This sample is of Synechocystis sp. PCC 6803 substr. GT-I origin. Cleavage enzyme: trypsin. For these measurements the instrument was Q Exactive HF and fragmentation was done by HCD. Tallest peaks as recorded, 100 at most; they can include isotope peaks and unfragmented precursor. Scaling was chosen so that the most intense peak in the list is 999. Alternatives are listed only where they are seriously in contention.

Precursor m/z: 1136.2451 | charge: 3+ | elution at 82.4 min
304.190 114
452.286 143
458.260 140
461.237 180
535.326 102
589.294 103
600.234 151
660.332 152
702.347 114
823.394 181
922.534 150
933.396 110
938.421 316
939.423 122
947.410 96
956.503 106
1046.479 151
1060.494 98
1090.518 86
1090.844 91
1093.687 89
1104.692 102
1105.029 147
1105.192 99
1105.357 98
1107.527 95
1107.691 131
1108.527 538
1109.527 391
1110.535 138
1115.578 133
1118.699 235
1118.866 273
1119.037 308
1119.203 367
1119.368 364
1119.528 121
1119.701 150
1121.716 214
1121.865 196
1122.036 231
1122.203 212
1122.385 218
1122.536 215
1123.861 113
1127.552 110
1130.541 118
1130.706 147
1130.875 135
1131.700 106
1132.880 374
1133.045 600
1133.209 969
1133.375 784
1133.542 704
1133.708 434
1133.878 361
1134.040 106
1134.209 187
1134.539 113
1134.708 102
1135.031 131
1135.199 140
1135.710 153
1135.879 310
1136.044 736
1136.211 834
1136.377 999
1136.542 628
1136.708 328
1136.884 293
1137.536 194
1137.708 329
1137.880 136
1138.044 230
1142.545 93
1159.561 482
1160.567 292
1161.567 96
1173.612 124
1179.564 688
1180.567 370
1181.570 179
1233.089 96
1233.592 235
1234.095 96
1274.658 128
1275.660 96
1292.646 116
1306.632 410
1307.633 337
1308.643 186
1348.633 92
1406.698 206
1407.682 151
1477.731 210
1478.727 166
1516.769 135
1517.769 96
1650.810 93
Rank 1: VPNNYETDLIFPIIQTAANIAGIDYAQANEK [almost certain, 99%]
Theoretical neutral mass: 3405.7093 Da; Matched intensity: 29%; Bond coverage: 15 of 30; Source protein: Alanine--tRNA ligase (alaS, P74423); Position in protein: 240-270; Neutral mass: 3405.713 Da
Explained peaks:
internal-PIIQ	452.286
y4	461.237
y5	589.294
y6	660.332
y7	823.394
b8	933.396
y8	938.421
y8 iso1	939.423
b9	1046.479
y10-H2O	1090.518
y10	1108.527
y10 iso1	1109.527
y10 iso2	1110.535
y21-H2O++	1115.578
b10-NH3	1142.545
b10	1159.561
b10 iso1	1160.567
b10 iso2	1161.567
y11	1179.564
y11 iso1	1180.567
y11 iso2	1181.570
y12	1292.646
b11	1306.632
b11 iso1	1307.633
b11 iso2	1308.643
y13	1406.698
y14	1477.731
y14 iso1	1478.727
b13	1516.769
b13 iso1	1517.769